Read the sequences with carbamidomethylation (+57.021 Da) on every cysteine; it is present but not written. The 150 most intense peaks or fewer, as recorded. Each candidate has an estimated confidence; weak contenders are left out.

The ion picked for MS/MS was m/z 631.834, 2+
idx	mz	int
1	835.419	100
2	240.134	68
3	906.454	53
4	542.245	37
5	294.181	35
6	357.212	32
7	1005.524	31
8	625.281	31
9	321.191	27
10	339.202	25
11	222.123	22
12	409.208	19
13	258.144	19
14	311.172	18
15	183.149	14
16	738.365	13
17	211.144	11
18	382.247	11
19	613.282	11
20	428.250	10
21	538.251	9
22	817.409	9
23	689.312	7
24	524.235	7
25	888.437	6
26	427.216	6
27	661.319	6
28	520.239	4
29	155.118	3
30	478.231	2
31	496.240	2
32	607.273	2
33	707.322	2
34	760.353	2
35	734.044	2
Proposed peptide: EKVAPLSEDFK - confident, 99%
Modifications: none; Elemental formula: C57H91N13O19; Calculated monoisotopic mass: 1261.6554 Da; Bonds covered: 8 of 10; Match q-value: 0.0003; Residues the ladder does not order: E1-K2, F10-K11
Peak annotations:
y2 294.18
y3 409.21
y4 538.25
y5 625.28
y6 738.37
y7 835.42
y8 906.45
y9 1005.52
b2 258.14
b3 357.21
b4 428.25
y4-H2O 520.24
y5-H2O 607.27
y7-H2O 817.41
y8-H2O 888.44
b2-H2O 240.13
b3-H2O 339.20
internal-PL-CO 183.15
internal-PL 211.14
internal-PLSE 427.22
internal-PLSED 542.25
internal-PLSEDF 689.31

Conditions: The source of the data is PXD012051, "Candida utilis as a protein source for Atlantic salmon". The sample is from Salmo salar. The sample: material: blood plasma. Proteins were subjected to digestion with trypsin. Tandem mass spectra were obtained on Q Exactive.